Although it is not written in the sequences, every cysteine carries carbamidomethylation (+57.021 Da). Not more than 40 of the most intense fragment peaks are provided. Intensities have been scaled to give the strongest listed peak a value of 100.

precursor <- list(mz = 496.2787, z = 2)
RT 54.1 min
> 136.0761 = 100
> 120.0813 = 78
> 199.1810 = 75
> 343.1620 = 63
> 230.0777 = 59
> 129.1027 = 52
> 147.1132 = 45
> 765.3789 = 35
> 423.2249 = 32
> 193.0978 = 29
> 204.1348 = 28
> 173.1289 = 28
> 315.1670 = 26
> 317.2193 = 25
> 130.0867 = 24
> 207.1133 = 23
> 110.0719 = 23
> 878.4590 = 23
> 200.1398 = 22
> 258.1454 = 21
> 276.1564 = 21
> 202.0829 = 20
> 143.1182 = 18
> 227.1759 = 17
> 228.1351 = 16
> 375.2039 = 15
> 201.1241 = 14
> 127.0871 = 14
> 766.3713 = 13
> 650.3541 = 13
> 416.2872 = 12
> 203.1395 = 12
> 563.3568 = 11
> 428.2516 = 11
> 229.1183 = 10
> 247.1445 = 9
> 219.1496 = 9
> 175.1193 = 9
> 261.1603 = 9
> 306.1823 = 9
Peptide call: ILDNLFEK, 99%
Theoretical neutral mass: 990.5386 Da
Matched intensity: 48%
Bond coverage: 6 of 7
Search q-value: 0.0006
Protein: Amyloid beta A4 precursor protein-binding family B member 1-interacting protein (APBB1IP, F6WE40)
Protein positions: 349-356
Precursor neutral mass: 990.543 Da
Order taken from the database: N4-L5
Identified fragments: 120.0813 = immonium F, 199.1810 = a2+, 343.1620 = internal-LDN, 129.1027 = y1-H2O+, 147.1132 = y1+, 765.3789 = y6+, 423.2249 = y3+, 130.0867 = y1-NH3+, 878.4590 = y7+, 258.1454 = y2-H2O+, 276.1564 = y2+, 227.1759 = b2+, 375.2039 = internal-NLF, 650.3541 = y5+

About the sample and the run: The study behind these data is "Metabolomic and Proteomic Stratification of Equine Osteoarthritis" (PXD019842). The sample is from Equus caballus. Synovial fluid treated with hyaluronidase and filtered; native or ProteoMiner-depleted; trypsin (plus Lys-C for depleted) digestion; nanoLC Q Exactive, 60, 90 or 120 min gradients. Experimental condition: material: synovial fluid; extract: ProteoMiner depleted. The digest was prepared with trypsin. Spectra were acquired on Q Exactive.